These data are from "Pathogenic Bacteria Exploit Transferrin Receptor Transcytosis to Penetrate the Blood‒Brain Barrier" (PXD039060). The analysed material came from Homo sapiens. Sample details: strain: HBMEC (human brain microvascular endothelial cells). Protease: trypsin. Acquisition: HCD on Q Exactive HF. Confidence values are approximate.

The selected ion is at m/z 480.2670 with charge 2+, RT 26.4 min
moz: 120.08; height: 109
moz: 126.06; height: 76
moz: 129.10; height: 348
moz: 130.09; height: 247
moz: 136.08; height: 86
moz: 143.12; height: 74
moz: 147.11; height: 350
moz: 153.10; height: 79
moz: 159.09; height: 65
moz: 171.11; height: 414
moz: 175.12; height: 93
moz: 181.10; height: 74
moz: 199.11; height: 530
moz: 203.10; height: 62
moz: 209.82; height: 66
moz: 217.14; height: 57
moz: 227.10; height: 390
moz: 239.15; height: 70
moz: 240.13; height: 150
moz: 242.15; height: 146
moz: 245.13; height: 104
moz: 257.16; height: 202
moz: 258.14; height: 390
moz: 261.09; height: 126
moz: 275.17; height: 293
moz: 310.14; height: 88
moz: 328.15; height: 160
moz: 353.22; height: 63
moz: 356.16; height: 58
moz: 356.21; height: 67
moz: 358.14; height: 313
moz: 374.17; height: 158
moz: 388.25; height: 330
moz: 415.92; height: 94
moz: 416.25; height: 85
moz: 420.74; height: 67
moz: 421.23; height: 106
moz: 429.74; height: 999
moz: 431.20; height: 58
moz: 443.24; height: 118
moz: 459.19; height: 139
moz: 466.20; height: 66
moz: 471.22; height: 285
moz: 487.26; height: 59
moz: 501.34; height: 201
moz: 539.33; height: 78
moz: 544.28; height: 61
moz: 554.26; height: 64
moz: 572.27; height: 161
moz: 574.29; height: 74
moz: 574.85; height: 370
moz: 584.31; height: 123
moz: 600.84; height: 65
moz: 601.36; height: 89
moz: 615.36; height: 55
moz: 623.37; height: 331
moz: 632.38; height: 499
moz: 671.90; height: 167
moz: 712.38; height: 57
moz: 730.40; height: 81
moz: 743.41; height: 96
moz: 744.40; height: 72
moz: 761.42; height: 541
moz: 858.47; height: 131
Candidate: TPEMIIQK, 90%
Calculated monoisotopic mass: 958.5158 Da
Precursor mass error: +3.8 ppm
Explained intensity: 75%
Bond coverage: 7 of 7
Residues whose order the peaks leave open: none
Marked peaks: y1-H2O+ = 129.10, y1-NH3+ = 130.09, y1+ = 147.11, a2+ = 171.11, b2-H2O+ = 181.10, b2+ = 199.11, internal MI-CO = 217.14, internal PE = 227.10, internal IQ = 242.15, internal MI = 245.13, y2-H2O+ = 257.16, y2-NH3+ = 258.14, internal EM = 261.09, y2+ = 275.17, b3-H2O+ = 310.14, b3+ = 328.15, internal EMI-H2O = 356.16, internal PEM = 358.14, internal EMI = 374.17, y3+ = 388.25, y7-H2O++ = 420.74, y7-NH3++ = 421.23, y7++ = 429.74, a4+ = 431.20, b4+ = 459.19, internal PEMI = 471.22, y4+ = 501.34, a5+ = 544.28, b5-H2O+ = 554.26, b5+ = 572.27, internal PEMII = 584.31, y5+ = 632.38, y6-H2O+ = 743.41, y6-NH3+ = 744.40, y6+ = 761.42, y7+ = 858.47